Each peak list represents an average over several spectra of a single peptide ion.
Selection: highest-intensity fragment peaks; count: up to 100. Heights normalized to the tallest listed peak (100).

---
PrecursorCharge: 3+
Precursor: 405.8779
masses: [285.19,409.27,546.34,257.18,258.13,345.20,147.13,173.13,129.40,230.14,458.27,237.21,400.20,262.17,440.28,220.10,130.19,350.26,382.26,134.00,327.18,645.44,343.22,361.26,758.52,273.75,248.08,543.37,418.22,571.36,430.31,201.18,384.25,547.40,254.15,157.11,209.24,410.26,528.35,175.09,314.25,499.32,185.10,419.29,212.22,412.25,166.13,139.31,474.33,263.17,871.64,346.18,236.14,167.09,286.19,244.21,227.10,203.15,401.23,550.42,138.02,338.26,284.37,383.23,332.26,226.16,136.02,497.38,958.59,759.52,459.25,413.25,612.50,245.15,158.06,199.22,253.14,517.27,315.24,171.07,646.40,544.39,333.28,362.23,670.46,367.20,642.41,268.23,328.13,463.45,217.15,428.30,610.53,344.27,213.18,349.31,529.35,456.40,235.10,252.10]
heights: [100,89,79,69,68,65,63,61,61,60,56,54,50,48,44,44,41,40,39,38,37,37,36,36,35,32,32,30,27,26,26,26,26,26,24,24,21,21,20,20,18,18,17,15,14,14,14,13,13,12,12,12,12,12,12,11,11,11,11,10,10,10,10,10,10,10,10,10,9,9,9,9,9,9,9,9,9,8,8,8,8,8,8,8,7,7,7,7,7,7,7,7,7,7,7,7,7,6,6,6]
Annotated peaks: 147.13 y1 | 262.17 y2 | 409.27 y3 | 546.34 y4 | 273.75 y4^2 | 645.44 y5 | 758.52 y6 | 871.64 y7 | 958.59 y8 | 345.20 b3 | 458.27 b4 | 571.36 b5 | 670.46 b6 | 244.21 y2-18 | 528.35 y4-18 | 440.28 b4-18 | 230.14 a2 | 430.31 a4 | 400.20 p-18^3 | 410.26 y3 M+1 | 459.25 b4 M+1 | 547.40 y4 M+1 | 646.40 y5 M+1 | 759.52 y6 M+1
Ranking:
#1 PC[Carbamidomethyl]SLLVHFDK, probability 0.99
Theoretical neutral mass: 1214.6118 Da; Share of listed intensity explained: 36%; Backbone bonds with an ion: 8 of 9; Order taken from the database: P1-C2

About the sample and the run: Species sampled: Zea mays. The technique used to fragment the peptides was HCD. MS2 resolution: low (0.5 m/z tolerance).